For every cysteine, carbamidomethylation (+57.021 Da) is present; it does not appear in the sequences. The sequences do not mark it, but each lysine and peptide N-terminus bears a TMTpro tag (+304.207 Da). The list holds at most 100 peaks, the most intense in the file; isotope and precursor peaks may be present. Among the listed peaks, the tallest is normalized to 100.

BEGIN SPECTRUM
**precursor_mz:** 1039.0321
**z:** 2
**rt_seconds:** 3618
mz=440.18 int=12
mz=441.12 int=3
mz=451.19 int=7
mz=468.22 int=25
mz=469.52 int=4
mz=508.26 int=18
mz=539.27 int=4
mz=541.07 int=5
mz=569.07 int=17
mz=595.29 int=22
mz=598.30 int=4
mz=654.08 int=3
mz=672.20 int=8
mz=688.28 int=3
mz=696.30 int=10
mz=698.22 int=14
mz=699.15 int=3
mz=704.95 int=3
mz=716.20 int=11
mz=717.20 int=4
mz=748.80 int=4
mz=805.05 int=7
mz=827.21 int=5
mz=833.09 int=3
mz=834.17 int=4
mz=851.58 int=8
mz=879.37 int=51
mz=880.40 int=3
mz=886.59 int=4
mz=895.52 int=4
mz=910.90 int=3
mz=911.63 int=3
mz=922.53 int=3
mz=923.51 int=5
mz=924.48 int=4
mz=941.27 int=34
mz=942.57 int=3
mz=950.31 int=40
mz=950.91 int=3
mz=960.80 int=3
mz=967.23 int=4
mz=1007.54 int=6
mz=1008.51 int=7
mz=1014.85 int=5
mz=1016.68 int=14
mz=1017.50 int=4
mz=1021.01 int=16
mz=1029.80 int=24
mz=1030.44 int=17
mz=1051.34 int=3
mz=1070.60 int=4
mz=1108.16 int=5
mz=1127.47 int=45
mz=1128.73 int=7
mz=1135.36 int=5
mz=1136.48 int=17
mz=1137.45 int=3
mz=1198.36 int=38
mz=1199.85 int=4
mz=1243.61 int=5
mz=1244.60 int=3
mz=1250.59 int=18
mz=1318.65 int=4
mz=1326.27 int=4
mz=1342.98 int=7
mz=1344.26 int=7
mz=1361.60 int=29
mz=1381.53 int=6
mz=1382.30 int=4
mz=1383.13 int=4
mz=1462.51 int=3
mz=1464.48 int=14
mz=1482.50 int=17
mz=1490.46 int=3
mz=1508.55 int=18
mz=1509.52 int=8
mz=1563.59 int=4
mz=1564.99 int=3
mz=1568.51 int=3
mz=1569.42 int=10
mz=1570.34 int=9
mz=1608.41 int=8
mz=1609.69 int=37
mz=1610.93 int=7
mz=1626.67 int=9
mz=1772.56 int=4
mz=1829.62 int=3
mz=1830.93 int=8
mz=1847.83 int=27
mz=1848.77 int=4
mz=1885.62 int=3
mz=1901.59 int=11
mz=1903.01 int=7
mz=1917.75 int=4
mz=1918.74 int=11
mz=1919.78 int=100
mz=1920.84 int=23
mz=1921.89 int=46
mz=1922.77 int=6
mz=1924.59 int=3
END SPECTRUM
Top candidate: YTFYAGENMTSGK 0.99
Mass error: +0.6 ppm | Share of listed intensity explained: 50% | Bond coverage: 12 of 12 | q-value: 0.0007 | From protein: Titin (TTN, Q8WZ42) | Protein positions: 2602-2614 | Stretches of unproven order: none
Explained peaks:
a1	440.18
y1	451.19
b1	468.22
y2	508.26
y3	595.29
a3	688.28
y4	696.30
b3-H2O	698.22
b3-H2O M+1	699.15
b3	716.20
b3 M+1	717.20
b4	879.37
b4 M+1	880.40
y6	941.27
b5	950.31
b6	1007.54
p-H2O 2+	1029.80
y7	1070.60
y8	1127.47
b7	1136.48
b7 M+1	1137.45
y9	1198.36
b8	1250.59
y10	1361.60
b9	1381.53
b10-H2O	1464.48
b10	1482.50
y11	1508.55
y11 M+1	1509.52
y12	1609.69
b12	1626.67

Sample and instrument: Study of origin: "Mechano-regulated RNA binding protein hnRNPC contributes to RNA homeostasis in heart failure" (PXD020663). organism=Homo sapiens. Enzyme: trypsin. The instrument in this experiment was Orbitrap Fusion Lumos; ions were fragmented by CID. Fragment masses are of low resolution, good to about 0.5 m/z.